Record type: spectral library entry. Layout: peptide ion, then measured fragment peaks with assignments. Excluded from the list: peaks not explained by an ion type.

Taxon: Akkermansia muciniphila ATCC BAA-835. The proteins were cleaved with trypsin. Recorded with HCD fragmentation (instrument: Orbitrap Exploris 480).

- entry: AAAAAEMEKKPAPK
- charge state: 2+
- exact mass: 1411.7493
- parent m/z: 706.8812
m/z=115.09, I=228 "a2"; m/z=129.10, I=210 "y1-H2O"; m/z=143.08, I=493 "b2";
m/z=169.10, I=241 "int(PA)"; m/z=214.12, I=973 "b3"; m/z=226.15, I=172 "y2-H2O";
m/z=244.17, I=1000 "y2"; m/z=257.16, I=207 "a4"; m/z=285.16, I=723 "b4";
m/z=328.20, I=167 "a5"; m/z=356.19, I=306 "b5"; m/z=412.26, I=823 "y4";
m/z=485.24, I=273 "b6"; m/z=529.29, I=122 "y9²⁺"; m/z=540.35, I=368 "y5";
m/z=564.81, I=393 "y10²⁺"; m/z=600.33, I=617 "y11²⁺"; m/z=616.28, I=134 "b7";
m/z=635.84, I=827 "y12²⁺"; m/z=668.44, I=380 "y6"; m/z=671.36, I=291 "y13²⁺";
m/z=697.88, I=450 "p-H2O²⁺"; m/z=745.32, I=147 "b8"; m/z=797.49, I=418 "y7";
m/z=928.53, I=787 "y8"; m/z=1001.51, I=387 "b10"; m/z=1057.57, I=854 "y9";
m/z=1128.61, I=879 "y10"; m/z=1151.59, I=124 "b12-H2O"; m/z=1169.60, I=460 "b12";
m/z=1199.64, I=330 "y11"; m/z=1270.68, I=143 "y12"
P(correct): 99%

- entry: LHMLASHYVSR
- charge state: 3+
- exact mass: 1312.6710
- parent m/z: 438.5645
m/z=110.07, I=1000 "H immonium"; m/z=136.08, I=209 "Y immonium"; m/z=175.12, I=392 "y1";
m/z=223.16, I=171 "a2"; m/z=251.15, I=488 "b2"; m/z=331.17, I=236 "y5²⁺";
m/z=361.22, I=365 "y3"; m/z=400.87, I=694 "y10³⁺"; m/z=410.21, I=203 "y7²⁺";
m/z=466.75, I=242 "y8²⁺"; m/z=524.28, I=912 "y4"; m/z=532.27, I=313 "y9²⁺";
m/z=661.34, I=163 "y5"; m/z=748.37, I=236 "y6"; m/z=819.41, I=438 "y7";
m/z=932.49, I=175 "y8"
P(correct): 99%